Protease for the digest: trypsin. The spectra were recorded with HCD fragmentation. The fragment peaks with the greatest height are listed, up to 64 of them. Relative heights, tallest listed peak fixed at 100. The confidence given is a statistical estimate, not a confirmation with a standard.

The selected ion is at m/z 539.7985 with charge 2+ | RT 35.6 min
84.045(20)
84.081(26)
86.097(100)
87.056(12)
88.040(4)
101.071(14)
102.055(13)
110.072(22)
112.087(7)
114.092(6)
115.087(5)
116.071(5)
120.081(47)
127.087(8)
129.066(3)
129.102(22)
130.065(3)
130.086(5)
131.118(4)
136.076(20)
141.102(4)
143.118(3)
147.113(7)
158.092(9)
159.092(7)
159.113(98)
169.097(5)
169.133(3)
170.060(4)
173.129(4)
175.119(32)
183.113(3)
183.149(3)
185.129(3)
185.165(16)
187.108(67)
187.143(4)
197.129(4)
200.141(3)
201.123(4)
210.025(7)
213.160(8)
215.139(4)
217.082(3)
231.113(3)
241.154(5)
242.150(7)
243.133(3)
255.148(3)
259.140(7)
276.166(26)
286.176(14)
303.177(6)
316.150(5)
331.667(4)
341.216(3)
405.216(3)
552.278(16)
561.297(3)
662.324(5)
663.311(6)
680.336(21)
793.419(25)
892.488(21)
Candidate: SVVLQFETR - 0.99
Modifications: none
Formula: C48H79N13O15
Calculated monoisotopic mass: 1077.5819 Da
Error: +0.5 ppm
Share of listed intensity explained: 71%
Backbone bonds with an ion: 6 of 8
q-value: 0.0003
Order not shown by the fragments: S1-V2, F6-E7
Assignments: 175.119 y1, 276.166 y2, 552.278 y4, 680.336 y5, 793.419 y6, 892.488 y7, 187.108 b2, 286.176 b3, 158.092 y1-NH3, 259.140 y2-NH3, 662.324 y5-H2O, 663.311 y5-NH3, 331.667 y5-H2O++, 169.097 b2-H2O, 159.113 a2, 185.165 internal VL-CO, 213.160 internal VL, 242.150 internal LQ, 341.216 internal VLQ, 84.045 Imm-E-H2O, 86.097 Imm-L/I, 101.071 Imm-Q, 102.055 Imm-E, 112.087 Imm-R-NH3, 120.081 Imm-F